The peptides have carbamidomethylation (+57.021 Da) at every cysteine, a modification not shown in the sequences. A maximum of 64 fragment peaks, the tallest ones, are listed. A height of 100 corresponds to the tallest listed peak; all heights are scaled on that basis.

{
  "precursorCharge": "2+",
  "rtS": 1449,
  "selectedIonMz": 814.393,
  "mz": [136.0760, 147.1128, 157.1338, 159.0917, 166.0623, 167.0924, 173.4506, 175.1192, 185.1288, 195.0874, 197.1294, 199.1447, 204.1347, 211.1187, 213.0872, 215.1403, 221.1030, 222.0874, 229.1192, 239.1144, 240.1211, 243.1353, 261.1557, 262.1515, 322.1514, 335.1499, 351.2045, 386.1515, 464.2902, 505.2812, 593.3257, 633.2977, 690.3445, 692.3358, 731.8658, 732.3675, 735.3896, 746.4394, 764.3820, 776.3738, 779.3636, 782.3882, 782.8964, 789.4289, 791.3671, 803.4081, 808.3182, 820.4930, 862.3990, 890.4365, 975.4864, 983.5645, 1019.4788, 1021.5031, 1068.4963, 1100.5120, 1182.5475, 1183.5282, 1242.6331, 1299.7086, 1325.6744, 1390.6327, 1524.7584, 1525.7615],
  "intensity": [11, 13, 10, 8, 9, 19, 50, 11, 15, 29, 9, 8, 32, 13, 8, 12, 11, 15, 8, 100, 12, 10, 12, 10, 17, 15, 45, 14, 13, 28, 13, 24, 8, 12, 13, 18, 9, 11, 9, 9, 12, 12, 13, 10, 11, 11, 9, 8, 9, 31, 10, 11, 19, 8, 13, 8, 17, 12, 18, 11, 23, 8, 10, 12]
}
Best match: THM(ox)GSDYKVEIFGK, very high, 99%
Modified residues: oxidation on M3
Formula: C72H110N18O23S
Monoisotopic mass: 1626.7712 Da
Bond coverage: 9 of 13
Source protein: Chaperone protein DnaK (dnaK, Q8RH05)
Taxon: Fusobacterium nucleatum
Observed mass: 1626.771 Da
Fragment ions: 239.1144 b2 | 351.2045 y3 | 204.1347 y2 | 1325.6744 y12-CH4SO | 1242.6331 y11 | 322.1514 b3-CH4SO | 386.1515 b3 | 593.3257 y5 | 464.2902 y4 | 147.1128 y1 | 211.1187 a2 | 221.1030 b2-H2O | 983.5645 y8 | 136.0760 imm. Y | 820.4930 y7

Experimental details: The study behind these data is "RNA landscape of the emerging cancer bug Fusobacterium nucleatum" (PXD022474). Organism: Fusobacterium nucleatum subsp. nucleatum ATCC 23726. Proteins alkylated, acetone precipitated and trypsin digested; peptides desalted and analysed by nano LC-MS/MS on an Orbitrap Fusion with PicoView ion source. The sample was digested using trypsin. These are HCD spectra acquired on Orbitrap Fusion.